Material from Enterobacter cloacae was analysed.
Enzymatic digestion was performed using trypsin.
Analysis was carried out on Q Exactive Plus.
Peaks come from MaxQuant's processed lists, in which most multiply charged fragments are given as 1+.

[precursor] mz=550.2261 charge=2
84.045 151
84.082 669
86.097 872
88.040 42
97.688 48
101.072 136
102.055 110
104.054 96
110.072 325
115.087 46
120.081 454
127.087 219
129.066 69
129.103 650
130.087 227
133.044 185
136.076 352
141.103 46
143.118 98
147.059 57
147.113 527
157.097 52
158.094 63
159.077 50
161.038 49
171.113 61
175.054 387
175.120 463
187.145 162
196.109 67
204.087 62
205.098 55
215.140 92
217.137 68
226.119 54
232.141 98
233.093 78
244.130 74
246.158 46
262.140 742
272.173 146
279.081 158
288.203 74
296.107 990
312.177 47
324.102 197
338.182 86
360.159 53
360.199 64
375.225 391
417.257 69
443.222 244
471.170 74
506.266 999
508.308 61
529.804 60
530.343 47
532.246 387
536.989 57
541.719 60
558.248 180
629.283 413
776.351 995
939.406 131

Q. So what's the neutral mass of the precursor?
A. The neutral mass is 1098.438 Da, from (m/z − 1.00728) × 2.

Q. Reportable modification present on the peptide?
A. Yes. Modification entry: carbamidomethylation on C1.

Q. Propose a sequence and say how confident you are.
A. C[Carbamidomethyl]YFADMHR
Reliability: very high

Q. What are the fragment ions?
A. 88.040 immonium D; 104.054 immonium M; 110.072 immonium H; 120.081 immonium F; 133.044 a1; 136.076 immonium Y; 158.094 y1-17; 175.120 y1; 296.107 a2; 312.177 y2; 324.102 b2; 443.222 y3; 471.170 b3; 541.719 prec-17^2; 558.248 y4; 629.283 y5; 776.351 y6; 939.406 y7

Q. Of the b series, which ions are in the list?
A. b2 and b3.

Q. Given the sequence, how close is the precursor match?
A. +0.1 ppm, based on a calculated m/z of 550.2260.